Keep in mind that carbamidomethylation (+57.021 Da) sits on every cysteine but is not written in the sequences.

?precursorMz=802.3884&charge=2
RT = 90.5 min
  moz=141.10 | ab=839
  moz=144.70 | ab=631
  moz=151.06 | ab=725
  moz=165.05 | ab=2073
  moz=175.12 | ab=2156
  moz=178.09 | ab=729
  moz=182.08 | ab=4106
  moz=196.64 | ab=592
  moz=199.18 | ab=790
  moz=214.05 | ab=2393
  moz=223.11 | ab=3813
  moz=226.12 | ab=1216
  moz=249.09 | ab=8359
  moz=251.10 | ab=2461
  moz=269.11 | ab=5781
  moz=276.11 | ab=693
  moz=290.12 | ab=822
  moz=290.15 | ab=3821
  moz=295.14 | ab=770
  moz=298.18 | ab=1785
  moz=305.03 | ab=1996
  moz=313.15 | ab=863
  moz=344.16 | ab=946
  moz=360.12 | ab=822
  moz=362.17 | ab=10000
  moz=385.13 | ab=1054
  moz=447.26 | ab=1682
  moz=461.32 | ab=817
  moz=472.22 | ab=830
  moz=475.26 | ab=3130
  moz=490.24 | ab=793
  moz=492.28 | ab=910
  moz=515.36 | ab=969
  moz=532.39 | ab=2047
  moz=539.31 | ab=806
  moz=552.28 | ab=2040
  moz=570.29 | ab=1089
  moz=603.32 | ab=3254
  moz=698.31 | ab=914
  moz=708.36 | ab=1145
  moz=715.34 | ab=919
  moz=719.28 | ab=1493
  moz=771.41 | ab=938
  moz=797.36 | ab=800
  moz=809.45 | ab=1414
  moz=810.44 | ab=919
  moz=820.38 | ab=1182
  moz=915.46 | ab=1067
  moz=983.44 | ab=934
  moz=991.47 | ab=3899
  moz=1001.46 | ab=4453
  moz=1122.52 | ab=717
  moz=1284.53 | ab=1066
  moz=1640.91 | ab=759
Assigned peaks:
182.08 → y_1 +Y
269.11 → y_2 +S
1001.46 → y_10
249.09 → b_2 +TM(+15.99)
362.17 → b_3 +L
475.26 → b_4 +L
603.32 → b_5 +Q
771.41 → b_7 +PA
915.46 → b_9 +GS
251.10 → y_2-H2O
983.44 → y_10-H2O
298.18 → b_3-CH4SO
344.16 → b_3-H2O
447.26 → a_4
226.12 → int QP
313.15 → int PAGS
Likeliest peptide: TM(+15.99)LLQPAGSLGSYSY
Match probability: 99%
Alternatives: -
PTMs: oxidation on M2
Chemical formula: C71H110N16O24S
Share of listed intensity explained: 50%
Protein's organism: Homo sapiens

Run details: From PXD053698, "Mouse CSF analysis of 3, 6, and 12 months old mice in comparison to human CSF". Species listed for the study: Homo sapiens and Mus musculus. Conditions of this sample: clinical group: no history of neurological disease; material: cerebrospinal fluid. The peptides result from digestion with trypsin. The measurements used Q Exactive as the mass spectrometer and HCD for fragmentation.